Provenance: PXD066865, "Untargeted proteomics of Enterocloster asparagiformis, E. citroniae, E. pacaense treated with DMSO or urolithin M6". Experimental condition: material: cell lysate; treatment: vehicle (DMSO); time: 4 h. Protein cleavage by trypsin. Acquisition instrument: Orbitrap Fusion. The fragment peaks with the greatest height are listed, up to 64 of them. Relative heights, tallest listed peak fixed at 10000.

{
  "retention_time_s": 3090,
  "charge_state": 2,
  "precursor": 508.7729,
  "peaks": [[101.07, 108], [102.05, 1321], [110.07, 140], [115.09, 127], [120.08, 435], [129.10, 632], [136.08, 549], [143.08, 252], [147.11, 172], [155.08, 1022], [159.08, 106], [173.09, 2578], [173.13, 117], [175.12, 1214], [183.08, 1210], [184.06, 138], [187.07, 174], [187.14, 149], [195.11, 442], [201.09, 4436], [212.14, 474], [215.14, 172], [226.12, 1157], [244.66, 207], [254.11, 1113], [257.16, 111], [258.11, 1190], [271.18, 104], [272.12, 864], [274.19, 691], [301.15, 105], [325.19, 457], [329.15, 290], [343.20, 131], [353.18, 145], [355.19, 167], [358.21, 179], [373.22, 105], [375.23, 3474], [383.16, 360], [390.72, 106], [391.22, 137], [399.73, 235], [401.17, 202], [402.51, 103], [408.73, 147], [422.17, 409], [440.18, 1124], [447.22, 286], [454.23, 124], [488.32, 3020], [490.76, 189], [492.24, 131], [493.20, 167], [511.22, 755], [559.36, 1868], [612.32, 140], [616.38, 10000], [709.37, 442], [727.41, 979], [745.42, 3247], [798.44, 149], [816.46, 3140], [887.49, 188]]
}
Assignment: EAAEGAITVR - very strong, 99%
Mods: none | Calculated mass: 1015.5298 Da | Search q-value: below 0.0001 | Residues whose order the peaks leave open: none
Explained peaks: {"175.12": "y1", "274.19": "y2", "375.23": "y3", "488.32": "y4", "559.36": "y5", "616.38": "y6", "745.42": "y7", "373.22": "y7++", "816.46": "y8", "408.73": "y8++", "887.49": "y9", "201.09": "b2", "272.12": "b3", "401.17": "b4", "257.16": "y2-NH3", "358.21": "y3-NH3", "271.18": "y5-H2O++", "727.41": "y7-H2O", "798.44": "y8-H2O", "399.73": "y8-H2O++", "183.08": "b2-H2O", "254.11": "b3-H2O", "383.16": "b4-H2O", "440.18": "b5-H2O", "511.22": "b6-H2O", "102.05": "a1", "173.09": "a2", "115.09": "int(AA-CO)", "143.08": "int(AA)", "159.08": "int(EG-CO)", "187.07": "int(EG)", "187.14": "int(IT-CO)", "215.14": "int(IT)", "258.11": "int(AEG)", "329.15": "int(AAEG)", "343.20": "int(GAIT)"}